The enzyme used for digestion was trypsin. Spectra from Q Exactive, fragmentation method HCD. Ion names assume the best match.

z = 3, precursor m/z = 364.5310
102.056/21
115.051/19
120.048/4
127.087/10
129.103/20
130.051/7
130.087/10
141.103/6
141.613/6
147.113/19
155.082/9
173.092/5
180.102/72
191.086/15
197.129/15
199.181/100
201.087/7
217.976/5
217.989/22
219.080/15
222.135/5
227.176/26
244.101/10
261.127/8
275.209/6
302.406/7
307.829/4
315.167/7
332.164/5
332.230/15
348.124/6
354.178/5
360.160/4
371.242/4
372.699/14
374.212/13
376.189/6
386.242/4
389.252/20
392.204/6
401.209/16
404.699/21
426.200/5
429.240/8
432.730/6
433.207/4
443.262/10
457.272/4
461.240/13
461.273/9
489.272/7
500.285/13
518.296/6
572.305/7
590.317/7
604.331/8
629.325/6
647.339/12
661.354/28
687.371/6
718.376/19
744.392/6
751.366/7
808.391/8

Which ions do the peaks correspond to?
* 102.056 = imm E
* 129.103 = y1-H2O
* 130.087 = y1-NH3
* 147.113 = y1
* 199.181 = a2
* 227.176 = b2
* 315.167 = y4-H2O(2+)
* 332.164 = int LM(+15.99)A
* 348.124 = int M(+15.99)AE
* 371.242 = y2-H2O
* 374.212 = b3
* 389.252 = y2
* 401.209 = y6-CH4SO(2+)
* 433.207 = y6(2+)
* 500.285 = y3-H2O
* 518.296 = y3
* 629.325 = y4-H2O
* 647.339 = y4
* 718.376 = y5

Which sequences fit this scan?
LLM(+15.99)AEEK(+114.04)K, probable; else LIM(+15.99)AEEK(+114.04)K, unlikely

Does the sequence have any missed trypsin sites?
Missed cleavages: none.

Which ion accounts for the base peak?
The peak at m/z 199.181 comes from a2, that is, the first 2 residues (LL), charge 1+, minus CO.

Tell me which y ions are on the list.
y1, y2, y3, y4, y5 and y6.

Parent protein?
Coiled-coil domain-containing protein 50 (CCDC50, Q8IVM0), residues 208 to 215; it is shared, with other genes numbering 1.